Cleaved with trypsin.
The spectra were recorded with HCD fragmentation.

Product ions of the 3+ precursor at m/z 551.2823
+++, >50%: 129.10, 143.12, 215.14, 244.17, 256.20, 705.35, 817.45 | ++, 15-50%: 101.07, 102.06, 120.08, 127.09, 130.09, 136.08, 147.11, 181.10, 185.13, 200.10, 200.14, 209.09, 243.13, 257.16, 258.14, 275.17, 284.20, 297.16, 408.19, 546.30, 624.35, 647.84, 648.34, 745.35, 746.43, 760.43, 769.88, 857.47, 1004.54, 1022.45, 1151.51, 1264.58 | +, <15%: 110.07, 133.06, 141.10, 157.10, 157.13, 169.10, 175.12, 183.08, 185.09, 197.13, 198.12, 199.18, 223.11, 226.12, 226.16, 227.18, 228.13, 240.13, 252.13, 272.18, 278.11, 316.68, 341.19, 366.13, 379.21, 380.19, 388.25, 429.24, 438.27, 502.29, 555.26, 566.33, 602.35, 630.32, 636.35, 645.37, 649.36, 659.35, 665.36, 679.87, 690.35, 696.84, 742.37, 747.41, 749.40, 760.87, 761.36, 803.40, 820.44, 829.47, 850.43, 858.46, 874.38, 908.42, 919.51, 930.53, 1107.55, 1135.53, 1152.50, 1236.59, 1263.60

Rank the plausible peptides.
{"LEDGRTLSDYNIQK": "secure, 99%"}

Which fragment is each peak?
{"147.11": "y1", "275.17": "y2", "388.25": "y3", "502.29": "y4", "665.36": "y5", "647.84": "y11²⁺", "705.35": "y12²⁺", "769.88": "y13²⁺", "243.13": "b2", "1264.58": "b11", "129.10": "y1-H2O", "130.09": "y1-NH3", "257.16": "y2-H2O", "258.14": "y2-NH3", "696.84": "y12-NH3²⁺", "760.87": "y13-H2O²⁺", "761.36": "y13-NH3²⁺", "215.14": "a2", "1236.59": "a11", "366.13": "internal SDY", "101.07": "immonium Q", "102.06": "immonium E", "136.08": "immonium Y", "648.34": "y11²⁺ 13C"}

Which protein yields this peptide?
Ubiquitin-ribosomal protein eL40 fusion protein (UBA52, P62987, Homo sapiens), residues 50 to 63; the same sequence is also encoded elsewhere (other genes: 9).

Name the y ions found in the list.
y1, y2, y3, y4, y5, y11, y12 and y13.

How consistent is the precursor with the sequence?
With a calculated m/z of 551.2810, the error comes to +2.3 ppm.